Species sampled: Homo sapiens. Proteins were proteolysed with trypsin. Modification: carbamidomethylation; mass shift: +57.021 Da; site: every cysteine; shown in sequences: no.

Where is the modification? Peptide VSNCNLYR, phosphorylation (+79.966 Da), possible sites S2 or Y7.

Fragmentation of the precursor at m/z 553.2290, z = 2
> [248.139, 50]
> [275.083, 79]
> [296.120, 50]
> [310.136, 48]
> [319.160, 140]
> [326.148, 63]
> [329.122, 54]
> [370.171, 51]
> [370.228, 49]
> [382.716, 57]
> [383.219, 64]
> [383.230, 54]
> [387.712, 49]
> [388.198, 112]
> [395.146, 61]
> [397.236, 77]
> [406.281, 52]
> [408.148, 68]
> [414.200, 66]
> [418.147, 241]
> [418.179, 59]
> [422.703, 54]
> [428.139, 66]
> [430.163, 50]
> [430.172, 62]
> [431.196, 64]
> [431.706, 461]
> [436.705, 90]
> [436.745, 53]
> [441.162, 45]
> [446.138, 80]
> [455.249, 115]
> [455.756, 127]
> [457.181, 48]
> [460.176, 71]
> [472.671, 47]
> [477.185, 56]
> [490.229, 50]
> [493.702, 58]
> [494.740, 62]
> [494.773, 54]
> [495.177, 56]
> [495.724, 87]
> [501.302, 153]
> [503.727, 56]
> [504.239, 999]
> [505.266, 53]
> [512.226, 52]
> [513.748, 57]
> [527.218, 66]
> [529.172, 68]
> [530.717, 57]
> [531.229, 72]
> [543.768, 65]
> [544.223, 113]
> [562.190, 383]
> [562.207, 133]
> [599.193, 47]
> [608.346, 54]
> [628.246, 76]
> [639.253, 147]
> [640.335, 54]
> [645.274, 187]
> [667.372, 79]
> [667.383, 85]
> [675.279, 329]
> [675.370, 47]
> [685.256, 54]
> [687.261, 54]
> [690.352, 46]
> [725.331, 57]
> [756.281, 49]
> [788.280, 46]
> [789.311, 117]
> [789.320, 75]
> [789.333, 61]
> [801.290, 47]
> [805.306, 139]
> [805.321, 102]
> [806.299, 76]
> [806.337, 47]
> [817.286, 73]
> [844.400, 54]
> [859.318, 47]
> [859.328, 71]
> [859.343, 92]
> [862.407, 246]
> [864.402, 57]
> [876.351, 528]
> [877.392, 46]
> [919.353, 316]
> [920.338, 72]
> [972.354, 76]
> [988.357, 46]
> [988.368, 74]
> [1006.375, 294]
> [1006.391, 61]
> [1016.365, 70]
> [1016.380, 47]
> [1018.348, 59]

Y7 accounts for y2 at 418.147, y4 at 645.274 and y6 at 919.353, which S2 cannot do. The peptide is VSNCNLY(+79.97)R, with the modification on Y7.

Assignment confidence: almost certain, 99%
Fragment annotation:
m/z 418.15: y2
m/z 460.18: y6(2+)
m/z 495.18: y7-NH3(2+)
m/z 504.24: prec-H3PO4(2+)
m/z 531.23: y3
m/z 544.22: prec-H2O(2+)
m/z 628.25: y4-NH3
m/z 645.27: y4
m/z 788.28: y5-NH3
m/z 805.31: y5
m/z 919.35: y6
m/z 988.37: y7-H2O
m/z 1006.38: y7